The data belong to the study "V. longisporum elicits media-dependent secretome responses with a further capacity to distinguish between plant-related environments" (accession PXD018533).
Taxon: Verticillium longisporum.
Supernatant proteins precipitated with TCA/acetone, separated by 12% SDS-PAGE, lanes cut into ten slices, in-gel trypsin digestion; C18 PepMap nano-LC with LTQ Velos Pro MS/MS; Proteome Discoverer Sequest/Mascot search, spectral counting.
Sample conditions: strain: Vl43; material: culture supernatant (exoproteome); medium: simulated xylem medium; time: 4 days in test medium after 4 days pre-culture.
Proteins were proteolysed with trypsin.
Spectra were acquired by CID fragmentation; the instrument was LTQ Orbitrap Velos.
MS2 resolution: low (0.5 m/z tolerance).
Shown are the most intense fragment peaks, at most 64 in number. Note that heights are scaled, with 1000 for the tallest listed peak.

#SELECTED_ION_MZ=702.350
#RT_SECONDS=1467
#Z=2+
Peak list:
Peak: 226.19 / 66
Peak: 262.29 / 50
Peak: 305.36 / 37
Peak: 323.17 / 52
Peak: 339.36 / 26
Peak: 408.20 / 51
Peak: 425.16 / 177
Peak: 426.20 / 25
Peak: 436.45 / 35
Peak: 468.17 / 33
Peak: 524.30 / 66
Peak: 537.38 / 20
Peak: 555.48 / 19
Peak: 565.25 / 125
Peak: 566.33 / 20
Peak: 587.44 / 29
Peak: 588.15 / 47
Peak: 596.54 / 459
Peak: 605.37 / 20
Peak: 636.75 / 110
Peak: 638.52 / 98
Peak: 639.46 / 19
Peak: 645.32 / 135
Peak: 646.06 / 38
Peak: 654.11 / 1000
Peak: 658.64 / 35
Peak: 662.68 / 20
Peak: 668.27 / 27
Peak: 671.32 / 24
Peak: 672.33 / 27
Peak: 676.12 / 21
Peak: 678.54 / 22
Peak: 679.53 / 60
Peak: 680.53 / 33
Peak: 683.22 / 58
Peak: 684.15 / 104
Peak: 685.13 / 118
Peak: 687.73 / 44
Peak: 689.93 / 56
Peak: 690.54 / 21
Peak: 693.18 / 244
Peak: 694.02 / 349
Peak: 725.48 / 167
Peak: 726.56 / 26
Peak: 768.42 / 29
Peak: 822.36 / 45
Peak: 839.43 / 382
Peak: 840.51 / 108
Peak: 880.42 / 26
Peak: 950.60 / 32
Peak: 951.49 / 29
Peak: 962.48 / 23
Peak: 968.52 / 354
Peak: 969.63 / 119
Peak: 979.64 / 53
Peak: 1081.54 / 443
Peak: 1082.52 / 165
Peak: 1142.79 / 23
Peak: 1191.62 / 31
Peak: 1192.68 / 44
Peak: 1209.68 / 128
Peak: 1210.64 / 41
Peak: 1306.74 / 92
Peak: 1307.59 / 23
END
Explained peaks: 262.29: y2 +SR; 425.16: y3 +Y; 524.30: y4 +V; 638.52: y5 +N; 725.48: y6 +S; 839.43: y7 +N; 968.52: y8 +E; 1081.54: y9 +L; 1209.68: y10 +Q; 605.37: y10(2+); 1306.74: y11 +P; 654.11: y11(2+); 323.17: b3 +PPQ; 436.45: b4 +L; 565.25: b5 +E; 679.53: b6 +N; 880.42: b8 +SN; 979.64: b9 +V; 1142.79: b10 +Y; 822.36: y7-NH3; 950.60: y8-H2O; 1191.62: y10-H2O; 1192.68: y10-NH3; 596.54: y10-H2O(2+); 305.36: b3-H2O; 962.48: b9-NH3; 537.38: a5; 693.18: precursor-H2O(2+); 426.20: y3 13C; 566.33: b5 13C; 639.46: y5 13C; 680.53: b6 13C; 726.56: y6 13C; 840.51: y7 13C; 969.63: y8 13C; 1082.52: y9 13C; 1210.64: y10 13C; 1307.59: y11 13C
ID: PPQLENSNVYSR
Conf.: firm
Elemental formula: C60H94N18O21
Calculated mass: 1402.6841 Da
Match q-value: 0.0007
Observed mass: 1402.685 Da
Peptide ends: one end was not made by the enzyme
Stretches of unproven order: S11-R12